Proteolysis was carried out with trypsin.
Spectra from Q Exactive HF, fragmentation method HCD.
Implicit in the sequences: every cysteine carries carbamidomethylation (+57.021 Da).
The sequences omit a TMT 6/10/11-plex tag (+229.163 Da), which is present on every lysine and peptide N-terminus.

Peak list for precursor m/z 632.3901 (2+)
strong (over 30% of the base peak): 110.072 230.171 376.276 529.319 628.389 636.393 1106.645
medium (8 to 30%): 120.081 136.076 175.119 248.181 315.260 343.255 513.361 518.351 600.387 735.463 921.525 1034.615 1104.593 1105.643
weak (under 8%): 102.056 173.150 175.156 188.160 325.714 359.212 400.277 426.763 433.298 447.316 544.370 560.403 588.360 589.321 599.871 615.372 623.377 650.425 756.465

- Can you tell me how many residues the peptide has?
  7 amino acid residues.

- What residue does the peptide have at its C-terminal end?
  Lysine, symbol K.

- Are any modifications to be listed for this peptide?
  The answer is no.

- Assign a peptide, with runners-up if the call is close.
  LGEVPYK
Probability: 0.90
Close rivals: -

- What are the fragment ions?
  y1 +K 376.276
y3 +PY 636.393
y4 +V 735.463
y6 +GE 921.525
b1 +L 343.255
b2 +G 400.277
b3 +E 529.319
b4 +V 628.389
a1 315.260
immonium E 102.056
immonium Y 136.076
whole tag 230.171

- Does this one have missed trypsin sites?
  It has none.

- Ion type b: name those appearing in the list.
  b1, b2, b3 and b4.

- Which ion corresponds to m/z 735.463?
  The m/z 735.463 peak is y4, meaning the last 4 residues (VPYK), charge 1+.

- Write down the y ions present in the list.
  y1, y3, y4 and y6.